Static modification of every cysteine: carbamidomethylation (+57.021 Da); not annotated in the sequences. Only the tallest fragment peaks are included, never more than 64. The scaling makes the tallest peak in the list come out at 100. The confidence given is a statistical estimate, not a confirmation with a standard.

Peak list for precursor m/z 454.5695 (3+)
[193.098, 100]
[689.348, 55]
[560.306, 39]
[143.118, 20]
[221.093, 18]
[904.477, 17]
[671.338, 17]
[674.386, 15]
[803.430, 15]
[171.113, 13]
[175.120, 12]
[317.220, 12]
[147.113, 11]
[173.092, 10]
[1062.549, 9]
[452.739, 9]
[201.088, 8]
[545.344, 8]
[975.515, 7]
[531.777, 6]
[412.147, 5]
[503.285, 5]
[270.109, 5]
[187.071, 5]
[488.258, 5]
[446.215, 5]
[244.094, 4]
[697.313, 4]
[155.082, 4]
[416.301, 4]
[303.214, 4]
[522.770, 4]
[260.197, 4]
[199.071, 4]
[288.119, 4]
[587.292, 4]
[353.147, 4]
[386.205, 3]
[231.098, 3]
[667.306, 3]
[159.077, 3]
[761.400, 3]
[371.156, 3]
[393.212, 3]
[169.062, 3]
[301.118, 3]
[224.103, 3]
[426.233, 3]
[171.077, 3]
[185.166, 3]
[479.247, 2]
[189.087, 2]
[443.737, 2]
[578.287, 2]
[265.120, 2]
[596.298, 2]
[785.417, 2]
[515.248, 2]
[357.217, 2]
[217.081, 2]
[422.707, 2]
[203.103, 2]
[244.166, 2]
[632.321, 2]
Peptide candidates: {"VAESATEEEIKR": "99%"}
Explained intensity: 32%; Cleavages seen: 10 of 11; From protein: ATP-binding cassette sub-family E member 1 (692455, A0A8R2GBX1); Residues: 382-393; Observed mass: 1360.687 Da
Identified fragments:
y1 175.12
y2 303.21
y3 416.30
y4 545.34
y5 674.39
y6 803.43
y7 904.48
y7++ 452.74
y8 975.52
y8++ 488.26
y9 1062.55
y9++ 531.78
y10++ 596.30
b2 171.11
y6-H2O 785.42
y6-H2O++ 393.21
y7-H2O++ 443.74
y9-H2O++ 522.77
y10-H2O++ 587.29
a2 143.12
AES-H2O internal 270.11
AES internal 288.12

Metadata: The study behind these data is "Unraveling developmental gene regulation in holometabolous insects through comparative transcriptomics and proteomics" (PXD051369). The sample is from Bombyx mori. Recorded for this sample: material: whole animal; time: pupa, day 3 post-pupation; stage: pupa. Proteolysis was carried out with trypsin. Acquisition: HCD on Orbitrap Exploris 480.